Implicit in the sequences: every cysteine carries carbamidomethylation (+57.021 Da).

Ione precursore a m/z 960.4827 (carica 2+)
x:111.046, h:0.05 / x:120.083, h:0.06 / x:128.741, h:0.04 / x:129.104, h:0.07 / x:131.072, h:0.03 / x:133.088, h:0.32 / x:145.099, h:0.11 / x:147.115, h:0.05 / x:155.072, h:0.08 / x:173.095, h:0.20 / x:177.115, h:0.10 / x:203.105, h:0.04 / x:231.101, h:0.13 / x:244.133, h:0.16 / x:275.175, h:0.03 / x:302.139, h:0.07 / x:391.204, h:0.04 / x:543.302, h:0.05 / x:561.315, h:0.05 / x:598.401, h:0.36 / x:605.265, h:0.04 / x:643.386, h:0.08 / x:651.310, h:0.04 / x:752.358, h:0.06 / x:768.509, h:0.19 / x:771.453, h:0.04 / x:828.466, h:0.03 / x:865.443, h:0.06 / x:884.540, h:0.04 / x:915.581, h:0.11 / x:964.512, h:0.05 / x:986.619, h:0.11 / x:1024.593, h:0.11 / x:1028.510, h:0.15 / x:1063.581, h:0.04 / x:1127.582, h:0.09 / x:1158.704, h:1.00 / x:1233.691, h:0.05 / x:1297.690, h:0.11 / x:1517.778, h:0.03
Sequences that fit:
#1 TEATGYGLVYLTDEM[+15.9949]LK | very strong, 99%
Precursor error: +14.3 ppm; Backbone bonds with an ion: 10 of 16; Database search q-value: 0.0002; From protein: Glutamate dehydrogenase (gdhA, A0A1D2LUZ6); Location: 212-228; Neutral mass: 1918.951 Da; Order not shown by the fragments: T1-E2, G5-Y6, G7-L8, D13-L16
Assigned peaks: {"y1-H2O+": 129.104, "y1+": 147.115, "a2+": 203.105, "b2+": 231.101, "b3+": 302.139, "b6-H2O+": 605.265, "y5+": 651.310, "y6+": 752.358, "y7+": 865.443, "y8-CH4SO+": 964.512, "y8+": 1028.510, "y9-CH4SO+": 1063.581, "y9+": 1127.582, "y11-CH4SO+": 1233.691, "y11+": 1297.690, "y13+": 1517.778}

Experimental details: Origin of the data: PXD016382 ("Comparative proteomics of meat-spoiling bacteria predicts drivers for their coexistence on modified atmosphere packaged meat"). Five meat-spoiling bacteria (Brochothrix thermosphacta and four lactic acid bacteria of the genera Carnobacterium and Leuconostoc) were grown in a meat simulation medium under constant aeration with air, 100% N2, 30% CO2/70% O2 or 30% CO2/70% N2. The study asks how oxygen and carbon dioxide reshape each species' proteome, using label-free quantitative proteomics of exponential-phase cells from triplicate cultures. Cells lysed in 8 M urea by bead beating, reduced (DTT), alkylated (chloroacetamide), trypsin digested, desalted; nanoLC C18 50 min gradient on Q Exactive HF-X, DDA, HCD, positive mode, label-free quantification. Conditions of this sample: material: bacterial cells; medium: meat simulation medium; time: exponential growth phase. Proteins were subjected to digestion with trypsin. MS instrument: Q Exactive HF-X | fragmentation: HCD.